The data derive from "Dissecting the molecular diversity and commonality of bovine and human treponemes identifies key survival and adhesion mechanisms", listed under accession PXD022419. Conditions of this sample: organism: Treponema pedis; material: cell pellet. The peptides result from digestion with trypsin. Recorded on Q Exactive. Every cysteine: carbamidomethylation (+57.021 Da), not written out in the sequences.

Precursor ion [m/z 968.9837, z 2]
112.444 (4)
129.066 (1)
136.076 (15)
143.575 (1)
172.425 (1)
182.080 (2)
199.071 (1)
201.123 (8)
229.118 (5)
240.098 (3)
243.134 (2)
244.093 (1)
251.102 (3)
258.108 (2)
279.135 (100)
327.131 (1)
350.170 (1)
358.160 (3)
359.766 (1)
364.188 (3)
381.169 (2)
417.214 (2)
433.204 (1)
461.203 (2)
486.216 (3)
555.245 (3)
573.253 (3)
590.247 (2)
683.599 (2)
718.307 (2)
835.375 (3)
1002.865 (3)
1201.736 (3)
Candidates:
* DLEQSYVYAISYLIPY	0.90
PTMs: none
Chemical formula: C93H133N17O28
Calculated mass: 1935.9506 Da
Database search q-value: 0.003
From protein: Modulator of DNA gyrase (TPE_2007, S6A4J1)
Order not fixed by the main ion series: D1-L2, Y6-V7, Y8-I14
Ion assignments: 136.076 is immonium Y, 182.080 is y1, 201.123 is a2, 229.118 is b2, 240.098 is EQ-H2O internal, 243.134 is LE internal, 251.102 is SY internal, 258.108 is EQ internal, 279.135 is y2, 350.170 is SYV internal, 358.160 is b3, 364.188 is ISY internal, 486.216 is b4, 555.245 is b5-H2O, 573.253 is b5, 718.307 is b6-H2O, 835.375 is b7